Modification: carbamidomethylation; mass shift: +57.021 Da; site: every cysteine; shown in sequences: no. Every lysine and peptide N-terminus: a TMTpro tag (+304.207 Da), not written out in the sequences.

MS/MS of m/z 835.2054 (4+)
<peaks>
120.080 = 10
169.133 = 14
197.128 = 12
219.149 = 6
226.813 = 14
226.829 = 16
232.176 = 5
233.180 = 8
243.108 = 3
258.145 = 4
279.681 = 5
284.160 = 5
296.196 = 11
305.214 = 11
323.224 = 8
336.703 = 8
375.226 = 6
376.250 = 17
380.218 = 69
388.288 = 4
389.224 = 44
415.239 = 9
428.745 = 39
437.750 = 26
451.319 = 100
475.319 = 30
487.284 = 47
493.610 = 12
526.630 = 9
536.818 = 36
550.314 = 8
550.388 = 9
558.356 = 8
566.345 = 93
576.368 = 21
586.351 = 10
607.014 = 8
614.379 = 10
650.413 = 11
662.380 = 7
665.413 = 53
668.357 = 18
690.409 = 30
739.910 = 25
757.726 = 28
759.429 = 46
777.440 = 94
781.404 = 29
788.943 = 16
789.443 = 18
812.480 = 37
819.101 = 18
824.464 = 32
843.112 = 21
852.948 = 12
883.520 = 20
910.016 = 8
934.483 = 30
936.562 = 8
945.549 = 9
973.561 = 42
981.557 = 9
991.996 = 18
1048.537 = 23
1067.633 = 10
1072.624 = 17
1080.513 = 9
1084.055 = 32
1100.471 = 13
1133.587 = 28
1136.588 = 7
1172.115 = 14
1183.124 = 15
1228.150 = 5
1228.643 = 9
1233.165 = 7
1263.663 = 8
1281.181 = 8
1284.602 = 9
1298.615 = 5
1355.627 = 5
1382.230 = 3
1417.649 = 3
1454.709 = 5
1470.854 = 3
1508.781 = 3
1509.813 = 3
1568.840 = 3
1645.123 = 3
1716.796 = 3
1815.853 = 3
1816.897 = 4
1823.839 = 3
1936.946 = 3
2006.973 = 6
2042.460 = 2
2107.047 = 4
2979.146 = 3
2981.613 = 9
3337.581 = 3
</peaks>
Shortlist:
1. AVTNSPVVVALDYHNRDDALAFVDK (99%)
Modified residues: only the fixed ones
Error: -1.1 ppm
Intensity explained: 56%
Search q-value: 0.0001
Precursor neutral mass: 3336.792 Da
Order not shown by the fragments: P6-V7, H14-D18
Marked peaks:
ion	m/z
imm. F	120.080
int(PV-CO)	169.133
int(PV)	197.128
int(SPV)	284.160
int(PVV)	296.196
tag ion	305.214
b1	376.250
y1	451.319
b2	475.319
b3-H2O	558.356
y2	566.345
b3	576.368
y3	665.413
b4	690.409
b18+++	757.726
b5-H2O	759.429
b5	777.440
b19+++	781.404
y4	812.480
b20+++	819.101
y12++	852.948
y5	883.520
y13++	934.483
b7	973.561
y14++	991.996
y15++	1048.537
y7	1067.633
b8	1072.624
y16++	1084.055
y17++	1133.587
y18++	1183.124
b20++	1228.150
b20++ iso1	1228.643
b21++	1263.663
y20++	1281.181
b12	1470.854

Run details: Digested with trypsin. Source instrument: Orbitrap Fusion Lumos.